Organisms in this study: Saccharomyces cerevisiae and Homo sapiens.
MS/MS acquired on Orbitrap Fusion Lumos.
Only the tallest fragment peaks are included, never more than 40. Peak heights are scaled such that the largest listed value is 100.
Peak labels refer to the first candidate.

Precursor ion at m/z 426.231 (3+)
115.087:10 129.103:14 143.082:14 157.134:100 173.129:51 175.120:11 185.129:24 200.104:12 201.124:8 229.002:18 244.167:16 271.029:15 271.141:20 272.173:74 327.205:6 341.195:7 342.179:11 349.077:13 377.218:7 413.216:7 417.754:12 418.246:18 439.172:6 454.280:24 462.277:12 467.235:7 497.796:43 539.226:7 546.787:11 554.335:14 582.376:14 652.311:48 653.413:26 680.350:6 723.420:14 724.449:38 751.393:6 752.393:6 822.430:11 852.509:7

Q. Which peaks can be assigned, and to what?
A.
| m/z | ion |
|---|---|
| 175.120 | y1+ |
| 272.173 | y2+ |
| 143.082 | b2+ |
| 327.205 | b4+ |
| 377.218 | y7-H3PO4++ |
| 852.509 | y8-H3PO4+ |
| 467.235 | y8-NH3++ |
| 462.277 | y9-H3PO4++ |
| 554.335 | y11-H3PO4++ |
| 454.280 | b10-H3PO4++ |
| 115.087 | a2+ |

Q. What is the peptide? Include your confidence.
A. {"AALAVLKS[Phospho]GNPR": 0.99}

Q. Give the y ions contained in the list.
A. y1 and y2.

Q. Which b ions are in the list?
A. b2 and b4.

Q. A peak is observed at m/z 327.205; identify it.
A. m/z 327.205 is assigned as b4+, that is, the first 4 residues (AALA), charge 1+.